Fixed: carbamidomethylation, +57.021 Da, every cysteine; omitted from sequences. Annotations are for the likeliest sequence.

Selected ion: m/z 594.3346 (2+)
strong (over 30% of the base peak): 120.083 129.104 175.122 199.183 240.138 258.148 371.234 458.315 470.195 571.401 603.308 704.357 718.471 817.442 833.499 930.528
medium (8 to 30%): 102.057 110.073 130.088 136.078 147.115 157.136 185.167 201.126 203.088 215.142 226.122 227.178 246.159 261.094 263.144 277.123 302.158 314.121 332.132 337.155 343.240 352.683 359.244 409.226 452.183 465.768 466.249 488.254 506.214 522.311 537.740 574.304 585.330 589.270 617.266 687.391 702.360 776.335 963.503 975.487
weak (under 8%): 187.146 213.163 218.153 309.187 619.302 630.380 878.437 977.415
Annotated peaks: y1 175.122, y2 246.159, y3 359.244, y4 458.315, y5 571.401, y6 718.471, y7 833.499, b4 470.195, b5 617.266, b3-H2O 337.155, b4-H2O 452.183, a5 589.270, p-H2O^2 585.330, imm F 120.083
First choice: [Gln->pyro-Glu]-QDKDFIVIAR
Confidence in the match: very strong
PTMs: cyclisation to pyroglutamate on the N-terminus
Chemical formula: C54H86N14O16
Precursor mass error: +16.8 ppm
Share of listed intensity explained: 27%
Backbone bonds with an ion: 7 of 9
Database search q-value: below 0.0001
Order not fixed by the main ion series: Q1-K3

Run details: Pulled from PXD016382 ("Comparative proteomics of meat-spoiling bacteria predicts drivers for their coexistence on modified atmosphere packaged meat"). Proteins were digested with trypsin. Fragment spectra were generated by HCD and measured on Q Exactive HF-X.